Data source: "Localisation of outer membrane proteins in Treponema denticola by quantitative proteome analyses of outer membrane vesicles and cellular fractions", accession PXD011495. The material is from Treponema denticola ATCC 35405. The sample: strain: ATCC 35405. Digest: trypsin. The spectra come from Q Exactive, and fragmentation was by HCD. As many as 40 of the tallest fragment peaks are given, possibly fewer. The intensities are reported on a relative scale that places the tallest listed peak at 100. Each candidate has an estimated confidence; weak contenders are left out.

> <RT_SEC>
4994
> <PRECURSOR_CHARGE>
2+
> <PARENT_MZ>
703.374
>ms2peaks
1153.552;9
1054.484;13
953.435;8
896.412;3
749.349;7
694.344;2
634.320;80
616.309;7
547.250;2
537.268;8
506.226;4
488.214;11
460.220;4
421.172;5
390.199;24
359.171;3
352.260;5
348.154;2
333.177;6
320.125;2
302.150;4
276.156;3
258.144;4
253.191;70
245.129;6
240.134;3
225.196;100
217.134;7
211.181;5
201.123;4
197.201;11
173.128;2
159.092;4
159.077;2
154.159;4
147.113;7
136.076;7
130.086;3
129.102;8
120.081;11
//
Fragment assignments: 147.113 -> y1; 276.156 -> y2; 333.177 -> y3; 390.199 -> y4; 537.268 -> y5; 634.320 -> y6; 749.349 -> y7; 896.412 -> y8; 953.435 -> y9; 1054.484 -> y10; 1153.552 -> y11; 253.191 -> b2; 352.260 -> b3; 129.102 -> y1-18; 130.086 -> y1-17; 258.144 -> y2-18; 616.309 -> y6-18; 225.196 -> a2; 159.077 -> int(TG); 173.128 -> int(VT-28); 201.123 -> int(VT); 217.134 -> int(PF-28); 245.129 -> int(PF); 302.150 -> int(PFG); 320.125 -> int(GFD); 359.171 -> int(PFGG); 421.172 -> int(TGFD); 488.214 -> int(PFGGE); 120.081 -> immonium F
Match: (+26)-ILVTGFDPFGGEK [very likely, 85%]
Monoisotopic mass: 1404.7289 Da
Explained intensity: 90%
Bonds covered: 11 of 12
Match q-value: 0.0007
Protein: Pyrrolidone-carboxylate peptidase (pcp, Q73RB6)
Organism: Treponema denticola